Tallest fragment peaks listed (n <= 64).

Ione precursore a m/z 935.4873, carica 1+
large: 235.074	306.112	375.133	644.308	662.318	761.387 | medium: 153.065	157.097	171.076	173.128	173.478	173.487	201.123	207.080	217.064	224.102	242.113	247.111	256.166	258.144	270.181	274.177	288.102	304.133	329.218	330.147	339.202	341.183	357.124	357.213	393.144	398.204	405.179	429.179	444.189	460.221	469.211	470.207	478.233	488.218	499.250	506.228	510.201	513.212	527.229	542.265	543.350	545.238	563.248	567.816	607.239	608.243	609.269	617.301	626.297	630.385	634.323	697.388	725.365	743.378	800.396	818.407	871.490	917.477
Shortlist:
  M[Oxidation]SASIGVVGV	99%
Mods: oxidation on M1
Calculated mass: 934.4794 Da
Mass error: +0.7 ppm
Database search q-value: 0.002
Taxon: Homo sapiens
Residues whose order the peaks leave open: M1-S2
Explained peaks:
- b8, 761.387
- b2, 235.074
- b3, 306.112
- b7, 662.318
- b7-H2O, 644.308
- b8-H2O, 743.378
- b5-H2O, 488.218
- b9, 818.407
- prec-H2O, 917.477
- b4, 393.144
- b5, 506.228
- a2, 207.080
- prec-CH4SO, 871.490
- SIG internal, 258.144
- b2-CH4SO, 171.076
- b6, 563.248
- b3-CH4SO, 242.113
- a7, 634.323
- y7, 630.385
- b8-CH4SO, 697.388
- b9-H2O, 800.396
- a5, 478.233
- y3, 274.177
- b6-H2O, 545.238
- y6, 543.350
- b6-CH4SO, 499.250
- y2-H2O, 157.097
- SI-CO internal, 173.128
- SI internal, 201.123
- SIGV internal, 357.213
- y3-H2O, 256.166
- IGV internal, 270.181

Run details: Sample species: Homo sapiens. The peptides were measured without protease digestion. The data come from Orbitrap Fusion.